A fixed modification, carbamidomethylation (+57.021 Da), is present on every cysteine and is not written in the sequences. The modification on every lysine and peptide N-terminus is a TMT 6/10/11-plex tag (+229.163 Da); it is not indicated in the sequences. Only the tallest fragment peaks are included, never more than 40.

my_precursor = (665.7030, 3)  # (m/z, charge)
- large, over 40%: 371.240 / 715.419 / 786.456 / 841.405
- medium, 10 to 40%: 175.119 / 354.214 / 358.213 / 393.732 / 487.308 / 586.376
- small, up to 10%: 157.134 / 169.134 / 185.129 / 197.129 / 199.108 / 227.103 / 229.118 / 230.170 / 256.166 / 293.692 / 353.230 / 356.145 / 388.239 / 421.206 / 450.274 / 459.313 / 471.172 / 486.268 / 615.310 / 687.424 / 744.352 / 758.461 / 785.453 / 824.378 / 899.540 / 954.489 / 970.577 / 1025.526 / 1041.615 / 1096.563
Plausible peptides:
  ASVVEAIAALPEEDPVR [0.99]
Chemical formula: C85[13C]4H148N21[15N]O29
Precursor mass error: -0.8 ppm
Share of listed intensity explained: 86%
Cleavages seen: 14 of 16
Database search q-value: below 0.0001
Precursor neutral mass: 1994.087 Da
Annotation: 175.12 y1 | 371.24 y3 | 486.27 y4 | 615.31 y5 | 744.35 y6 | 841.41 y7 | 421.21 y7++ | 954.49 y8 | 1025.53 y9 | 1096.56 y10 | 388.24 b2 | 487.31 b3 | 586.38 b4 | 715.42 b5 | 786.46 b6 | 899.54 b7 | 970.58 b8 | 1041.62 b9 | 353.23 y3-H2O | 354.21 y3-NH3 | 824.38 y7-NH3 | 459.31 a3 | 687.42 a5 | 758.46 a6 | 157.13 internal-AI-CO | 169.13 internal-PV-CO | 185.13 internal-AI | 197.13 internal-PV | 199.11 internal-PE-CO | 227.10 internal-PE | 229.12 internal-VE | 256.17 internal-AIA | 356.15 internal-PEE | 471.17 internal-PEED | 230.17 cleaved tag

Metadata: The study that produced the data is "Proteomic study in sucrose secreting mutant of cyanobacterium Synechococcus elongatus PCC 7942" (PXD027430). Organism: Synechococcus elongatus PCC 7942 = FACHB-805. The protein sample was treated with trypsin for digestion. Acquired on Q Exactive HF.